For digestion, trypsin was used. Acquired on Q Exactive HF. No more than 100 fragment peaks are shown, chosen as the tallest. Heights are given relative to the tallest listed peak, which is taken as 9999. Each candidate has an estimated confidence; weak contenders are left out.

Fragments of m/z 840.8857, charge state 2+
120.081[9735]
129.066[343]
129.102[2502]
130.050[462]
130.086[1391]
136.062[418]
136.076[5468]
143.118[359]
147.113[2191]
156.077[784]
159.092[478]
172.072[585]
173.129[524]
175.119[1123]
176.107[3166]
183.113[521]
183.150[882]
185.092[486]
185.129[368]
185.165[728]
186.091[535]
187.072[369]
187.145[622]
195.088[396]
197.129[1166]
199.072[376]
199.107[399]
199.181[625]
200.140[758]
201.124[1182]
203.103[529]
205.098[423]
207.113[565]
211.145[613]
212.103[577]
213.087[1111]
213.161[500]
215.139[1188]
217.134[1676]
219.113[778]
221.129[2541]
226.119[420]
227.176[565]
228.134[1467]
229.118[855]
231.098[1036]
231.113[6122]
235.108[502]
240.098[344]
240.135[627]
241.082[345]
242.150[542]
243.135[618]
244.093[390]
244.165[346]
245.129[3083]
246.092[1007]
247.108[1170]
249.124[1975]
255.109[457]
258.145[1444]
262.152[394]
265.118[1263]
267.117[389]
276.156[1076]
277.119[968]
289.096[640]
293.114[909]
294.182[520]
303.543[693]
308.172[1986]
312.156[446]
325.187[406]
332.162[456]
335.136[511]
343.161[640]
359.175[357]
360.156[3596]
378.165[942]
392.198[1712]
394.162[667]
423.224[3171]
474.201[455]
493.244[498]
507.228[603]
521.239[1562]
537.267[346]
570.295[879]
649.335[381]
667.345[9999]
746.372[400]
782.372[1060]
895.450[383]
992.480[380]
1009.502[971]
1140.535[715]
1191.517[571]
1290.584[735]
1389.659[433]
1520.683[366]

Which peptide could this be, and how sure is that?
* FTEYMNLDPFFEK: 99%

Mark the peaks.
[(120.08, "immonium F"), (129.10, "y1-H2O"), (130.09, "y1-NH3"), (136.08, "immonium Y"), (147.11, "y1"), (185.09, "DP-CO internal"), (200.14, "NL-CO internal"), (201.12, "LD-CO internal"), (203.10, "TE-CO internal"), (213.09, "DP internal"), (217.13, "PF-CO internal"), (221.13, "a2"), (228.13, "NL internal"), (229.12, "LD internal"), (231.10, "TE internal"), (231.11, "b2-H2O"), (245.13, "PF internal"), (246.09, "MN internal"), (249.12, "b2"), (258.15, "y2-H2O"), (265.12, "EY-CO internal"), (276.16, "y2"), (277.12, "FE internal"), (293.11, "EY internal"), (343.16, "NLD internal"), (359.18, "MNL internal"), (360.16, "b3-H2O"), (378.17, "b3"), (392.20, "PFF internal"), (394.16, "TEY internal"), (423.22, "y3"), (474.20, "MNLD internal"), (507.23, "DPFF internal"), (521.24, "PFFE internal"), (570.30, "y4"), (649.34, "y5-H2O"), (667.35, "y5"), (782.37, "y6"), (895.45, "y7"), (992.48, "y8-NH3"), (1009.50, "y8"), (1140.54, "y9")]

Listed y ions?
y1, y2, y3, y4, y5, y6, y7, y8 and y9.